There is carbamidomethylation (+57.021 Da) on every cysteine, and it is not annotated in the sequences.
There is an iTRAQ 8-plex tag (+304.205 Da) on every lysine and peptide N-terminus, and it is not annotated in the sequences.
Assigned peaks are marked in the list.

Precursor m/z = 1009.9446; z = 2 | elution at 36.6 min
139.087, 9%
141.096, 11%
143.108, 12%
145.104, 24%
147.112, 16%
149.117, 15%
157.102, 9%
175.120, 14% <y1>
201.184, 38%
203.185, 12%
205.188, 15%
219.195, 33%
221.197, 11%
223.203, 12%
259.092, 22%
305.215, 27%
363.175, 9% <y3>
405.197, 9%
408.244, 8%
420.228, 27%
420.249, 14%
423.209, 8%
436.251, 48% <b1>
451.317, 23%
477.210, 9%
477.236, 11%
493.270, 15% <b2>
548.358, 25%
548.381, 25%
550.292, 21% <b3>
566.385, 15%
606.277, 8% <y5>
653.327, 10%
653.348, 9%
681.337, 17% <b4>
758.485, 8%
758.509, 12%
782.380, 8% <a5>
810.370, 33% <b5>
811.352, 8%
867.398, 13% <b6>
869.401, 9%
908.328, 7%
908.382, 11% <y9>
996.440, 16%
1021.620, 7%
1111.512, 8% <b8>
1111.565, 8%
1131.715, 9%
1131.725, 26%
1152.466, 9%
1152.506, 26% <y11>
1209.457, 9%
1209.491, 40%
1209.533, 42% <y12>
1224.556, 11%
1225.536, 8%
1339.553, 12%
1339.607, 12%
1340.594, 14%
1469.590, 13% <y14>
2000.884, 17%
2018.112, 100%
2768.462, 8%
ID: MGGMEGPFGGGMENMGR
Certainty: very strong
Calculated monoisotopic mass: 2017.8785 Da | Intensity explained: 26% | Cleavages seen: 10 of 16 | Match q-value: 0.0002 | Organism: Felis catus | Observed mass: 2017.875 Da

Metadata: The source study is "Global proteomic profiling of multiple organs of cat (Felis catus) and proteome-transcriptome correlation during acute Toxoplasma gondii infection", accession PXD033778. The specimen is from Felis catus. Recorded for this sample: time: 7 days post-infection. Digestion: trypsin. Mass spectrometer: TripleTOF 5600.